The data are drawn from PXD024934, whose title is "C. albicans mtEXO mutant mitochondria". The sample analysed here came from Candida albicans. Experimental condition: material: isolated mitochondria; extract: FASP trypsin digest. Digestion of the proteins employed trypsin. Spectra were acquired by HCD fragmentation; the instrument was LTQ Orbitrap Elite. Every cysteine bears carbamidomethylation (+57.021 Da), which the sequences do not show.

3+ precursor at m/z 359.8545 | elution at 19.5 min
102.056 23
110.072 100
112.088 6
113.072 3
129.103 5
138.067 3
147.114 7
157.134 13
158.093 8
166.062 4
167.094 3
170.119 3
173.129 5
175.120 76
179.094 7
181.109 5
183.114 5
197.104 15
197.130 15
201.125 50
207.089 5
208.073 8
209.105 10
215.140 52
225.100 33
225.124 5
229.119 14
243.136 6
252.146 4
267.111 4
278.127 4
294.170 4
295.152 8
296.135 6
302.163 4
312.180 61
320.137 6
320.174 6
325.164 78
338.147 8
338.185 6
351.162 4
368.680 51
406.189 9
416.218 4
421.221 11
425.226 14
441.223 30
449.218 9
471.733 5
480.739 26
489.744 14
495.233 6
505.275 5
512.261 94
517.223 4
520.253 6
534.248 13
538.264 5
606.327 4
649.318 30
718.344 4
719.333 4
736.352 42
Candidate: VELSHAEHR (almost certain)
Precursor mass error: +5.0 ppm | Explained intensity: 85% | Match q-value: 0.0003 | From protein: Cytochrome c oxidase subunit (COX13, Q5ALV9) | Protein positions: 79-87
Peak identities:
102.056	immonium E
110.072	immonium H
112.088	immonium R-NH3
158.093	y1-NH3
175.120	y1
181.109	HA-CO internal
197.104	SH-CO internal
201.125	a2
207.089	SH-H2O internal
209.105	HA internal
215.140	EL-CO internal
225.100	SH internal
225.124	EL-H2O internal
229.119	b2
243.136	EL internal
267.111	EH internal
278.127	SHA-H2O internal
294.170	y2-H2O
295.152	y2-NH3
296.135	SHA internal
312.180	y2
320.137	HAE-H2O internal
320.174	LSH-H2O internal
325.164	y5²⁺
338.147	HAE internal
338.185	LSH internal
368.680	y6²⁺
416.218	y7-H2O²⁺
425.226	y7²⁺
441.223	y3
480.739	y8-H2O²⁺
489.744	y8²⁺
495.233	y4-NH3
512.261	y4
649.318	y5
718.344	y6-H2O
719.333	y6-NH3
736.352	y6